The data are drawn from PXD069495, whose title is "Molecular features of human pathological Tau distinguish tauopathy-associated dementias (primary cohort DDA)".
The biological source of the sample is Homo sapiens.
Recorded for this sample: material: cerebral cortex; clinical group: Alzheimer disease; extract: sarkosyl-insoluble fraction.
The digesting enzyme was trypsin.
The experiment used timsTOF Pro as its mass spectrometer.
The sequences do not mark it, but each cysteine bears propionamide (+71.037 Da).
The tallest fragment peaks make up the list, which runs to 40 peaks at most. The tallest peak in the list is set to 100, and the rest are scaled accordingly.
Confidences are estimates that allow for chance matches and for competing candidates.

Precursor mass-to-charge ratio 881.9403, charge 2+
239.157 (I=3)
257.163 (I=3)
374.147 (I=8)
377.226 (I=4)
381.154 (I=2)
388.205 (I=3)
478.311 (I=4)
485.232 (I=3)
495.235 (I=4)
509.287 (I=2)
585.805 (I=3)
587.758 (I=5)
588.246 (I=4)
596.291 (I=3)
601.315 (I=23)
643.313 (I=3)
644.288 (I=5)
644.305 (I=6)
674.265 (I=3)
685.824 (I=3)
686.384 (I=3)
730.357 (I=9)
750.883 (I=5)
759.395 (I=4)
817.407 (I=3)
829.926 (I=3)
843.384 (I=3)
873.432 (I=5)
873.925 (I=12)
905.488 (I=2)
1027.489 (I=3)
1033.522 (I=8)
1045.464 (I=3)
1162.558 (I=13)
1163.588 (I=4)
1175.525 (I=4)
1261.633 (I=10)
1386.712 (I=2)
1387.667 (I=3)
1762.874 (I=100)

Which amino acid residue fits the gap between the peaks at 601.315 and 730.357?
The gap amounts to 129.042; the matching residue is glutamate (E) at residue mass 129.043.

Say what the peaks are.
y3 +MVK	377.226
y9	1033.522
y10 +E	1162.558
y11 +V	1261.633
y13^2 +QK	759.395
b3 +NMQ	374.147
b5 +KV	601.315
b6 +E	730.357
b9 +EEG	1045.464
b10^2 +E	587.758
b11^2 +I	644.305
y13-NH3^2	750.883
parent-NH3^2	873.432
parent	1762.874
int. MQK	388.205

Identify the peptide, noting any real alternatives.
1. NMQKVEEEGEIVMVK (near certain, 99%)